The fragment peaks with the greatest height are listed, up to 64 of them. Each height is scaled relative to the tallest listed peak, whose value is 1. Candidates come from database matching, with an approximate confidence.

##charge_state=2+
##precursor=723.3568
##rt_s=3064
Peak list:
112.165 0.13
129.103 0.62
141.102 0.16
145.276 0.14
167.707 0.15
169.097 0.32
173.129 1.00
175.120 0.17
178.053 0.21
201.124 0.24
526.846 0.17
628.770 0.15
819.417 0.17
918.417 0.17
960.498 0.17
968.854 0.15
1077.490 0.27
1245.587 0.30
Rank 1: SLPAEEKNC[Carbamidomethyl]LER (confidence 0.90)
Modified residues: carbamidomethylation on C9; Bonds covered: 4 of 11; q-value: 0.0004; From protein: Uncharacterized protein (LtaPh_3645900, A0A640KVH9); Position in protein: 70-81; Organism: Leishmania tarentolae; Precursor neutral mass: 1444.699 Da; Residues the ladder does not order: S1-L2, P3-A4, K7-E11
Fragment annotation:
mz,ion
141.102,int(PA-CO)
169.097,int(PA)
173.129,a_2+
175.120,y_1+
201.124,b_2+
819.417,y_6+
1077.490,y_8+
1245.587,y_10+

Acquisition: Species listed for the study: Leishmania tarentolae and Trypanosoma cruzi cruzi. The digestion used trypsin. Instrument used: Q Exactive. Fragmentation used: HCD.